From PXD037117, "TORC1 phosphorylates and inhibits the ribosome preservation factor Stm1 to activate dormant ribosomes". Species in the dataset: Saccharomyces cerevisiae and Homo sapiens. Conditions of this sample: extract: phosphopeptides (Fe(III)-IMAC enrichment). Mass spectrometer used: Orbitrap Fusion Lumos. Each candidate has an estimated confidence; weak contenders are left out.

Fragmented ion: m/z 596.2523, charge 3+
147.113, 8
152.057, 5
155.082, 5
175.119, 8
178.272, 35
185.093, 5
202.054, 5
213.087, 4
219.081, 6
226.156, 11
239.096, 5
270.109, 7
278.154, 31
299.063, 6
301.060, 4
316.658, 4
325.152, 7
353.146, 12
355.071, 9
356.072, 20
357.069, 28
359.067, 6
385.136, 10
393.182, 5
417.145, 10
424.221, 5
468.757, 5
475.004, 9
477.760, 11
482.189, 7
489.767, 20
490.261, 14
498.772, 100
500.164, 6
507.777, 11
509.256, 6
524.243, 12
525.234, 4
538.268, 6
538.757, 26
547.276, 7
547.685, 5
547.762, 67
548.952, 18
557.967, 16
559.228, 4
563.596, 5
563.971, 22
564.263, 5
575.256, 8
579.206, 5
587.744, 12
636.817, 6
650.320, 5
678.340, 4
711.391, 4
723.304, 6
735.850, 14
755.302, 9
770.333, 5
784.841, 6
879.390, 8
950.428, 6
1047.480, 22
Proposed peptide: AM[Oxidation]DT[Phospho]PKPAGGDEKDMK
ID confidence: 0.99
PTMs: oxidation on M2 and phosphorylation on T4
Matched intensity: 22%
Residues whose order the peaks leave open: A1-M2, D3-T4, P5-K6, G9-D11, E12-K13
Matched peaks: {"y1": 147.11, "y2": 278.15, "y3": 393.18, "y5": 650.32, "y8": 879.39, "y9": 950.43, "y10": 1047.48, "y10^2": 524.24, "y12^2": 636.82, "y14^2": 784.84, "b2": 219.08, "b14^2": 755.30, "y5-H2O^2": 316.66, "y13-H3PO4^2": 678.34, "y14-H3PO4^2": 735.85, "b2-CH4SO": 155.08, "b3-CH4SO": 270.11, "b4-H3PO4": 417.15, "precursor-H3PO4^3": 563.60}